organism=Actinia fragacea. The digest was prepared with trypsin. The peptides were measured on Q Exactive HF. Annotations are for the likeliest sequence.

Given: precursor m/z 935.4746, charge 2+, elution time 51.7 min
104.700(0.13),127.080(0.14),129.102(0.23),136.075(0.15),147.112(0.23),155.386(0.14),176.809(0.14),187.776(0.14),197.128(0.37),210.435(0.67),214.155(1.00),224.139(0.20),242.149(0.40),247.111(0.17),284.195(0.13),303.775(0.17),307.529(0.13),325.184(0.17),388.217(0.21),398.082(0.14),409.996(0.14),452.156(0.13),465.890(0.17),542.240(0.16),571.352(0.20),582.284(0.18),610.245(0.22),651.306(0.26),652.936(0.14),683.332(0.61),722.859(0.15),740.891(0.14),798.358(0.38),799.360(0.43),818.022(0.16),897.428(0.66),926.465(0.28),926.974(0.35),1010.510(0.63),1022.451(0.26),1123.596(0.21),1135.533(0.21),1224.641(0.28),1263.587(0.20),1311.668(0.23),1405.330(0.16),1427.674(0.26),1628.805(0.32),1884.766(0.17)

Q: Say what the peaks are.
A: 129.102 = y1-18, 136.075 = immonium Y, 147.112 = y1, 214.155 = a2, 224.139 = b2-18, 242.149 = b2, 325.184 = b3-18, 542.240 = b5-17, 582.284 = y5, 683.332 = y6, 798.358 = y7, 897.428 = y8, 926.465 = prec-18^2+, 926.974 = prec-18^2+ M+1, 1010.510 = y9, 1123.596 = y10, 1224.641 = y11, 1311.668 = y12, 1628.805 = y15

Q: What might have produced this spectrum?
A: QITTDSTLLVDTGSQYK [0.99]

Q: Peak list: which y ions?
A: y1, y5, y6, y7, y8, y9, y10, y11, y12 and y15.

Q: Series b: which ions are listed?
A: b2.

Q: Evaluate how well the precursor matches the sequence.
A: A theoretical m/z of 935.4756 puts the error at -1.1 ppm.

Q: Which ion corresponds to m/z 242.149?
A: The ion b2 gives the peak at m/z 242.149; it corresponds to the first 2 residues (QI), charge 1+.